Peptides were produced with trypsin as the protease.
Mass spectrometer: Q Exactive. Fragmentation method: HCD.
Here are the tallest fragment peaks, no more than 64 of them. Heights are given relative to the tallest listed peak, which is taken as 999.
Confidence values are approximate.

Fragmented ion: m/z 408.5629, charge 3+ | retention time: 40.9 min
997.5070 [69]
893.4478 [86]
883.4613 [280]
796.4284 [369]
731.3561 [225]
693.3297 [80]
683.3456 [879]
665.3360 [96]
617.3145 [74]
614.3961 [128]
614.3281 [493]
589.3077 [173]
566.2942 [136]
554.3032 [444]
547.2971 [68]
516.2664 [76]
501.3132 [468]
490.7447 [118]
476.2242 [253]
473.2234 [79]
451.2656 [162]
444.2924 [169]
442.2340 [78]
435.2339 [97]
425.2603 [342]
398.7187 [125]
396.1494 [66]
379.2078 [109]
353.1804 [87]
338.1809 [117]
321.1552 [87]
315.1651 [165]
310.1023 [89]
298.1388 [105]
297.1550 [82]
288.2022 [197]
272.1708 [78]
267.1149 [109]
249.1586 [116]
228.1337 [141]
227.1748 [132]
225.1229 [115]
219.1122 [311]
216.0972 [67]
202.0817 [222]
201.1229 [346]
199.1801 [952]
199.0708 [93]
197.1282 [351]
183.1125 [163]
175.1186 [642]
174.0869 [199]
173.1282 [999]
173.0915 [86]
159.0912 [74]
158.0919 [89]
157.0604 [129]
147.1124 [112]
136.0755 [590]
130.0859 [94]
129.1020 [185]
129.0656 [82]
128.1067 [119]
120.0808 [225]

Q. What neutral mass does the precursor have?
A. 1222.667 Da, calculated as (m/z − 1.00728) × 3.

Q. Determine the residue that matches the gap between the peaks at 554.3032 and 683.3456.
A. Observed 129.0424, residue mass 129.0426, matched to glutamate (E).

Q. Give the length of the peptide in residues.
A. Peptide length = 10 residues.

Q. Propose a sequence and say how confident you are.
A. LINSLEEHLR
Probability: 0.99

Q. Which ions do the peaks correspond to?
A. {"199.1801": "a(2)", "683.3456": "y(5)", "175.1186": "y(1)", "554.3032": "y(4)", "796.4284": "y(6)", "425.2603": "y(3)", "883.4613": "y(7)", "288.2022": "y(2)", "315.1651": "INS internal", "227.1748": "b(2)", "398.7187": "y(6)^2+", "490.7447": "y(8)-NH3^2+", "665.3360": "y(5)-H2O", "158.0919": "y(1)-NH3", "297.1550": "INS-H2O internal", "442.2340": "y(7)^2+", "997.5070": "y(8)", "396.1494": "EEH internal"}

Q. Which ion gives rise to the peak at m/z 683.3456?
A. The peak at m/z 683.3456 is assigned to y(5), which represents the last 5 residues (EEHLR), charge 1+.

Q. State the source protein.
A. Clathrin coat assembly protein AP180B (YAP1802, P53309), residues 255 to 264.

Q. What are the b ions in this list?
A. b2.

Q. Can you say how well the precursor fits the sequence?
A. By calculation the m/z is 408.5629, which means an error of -0.1 ppm.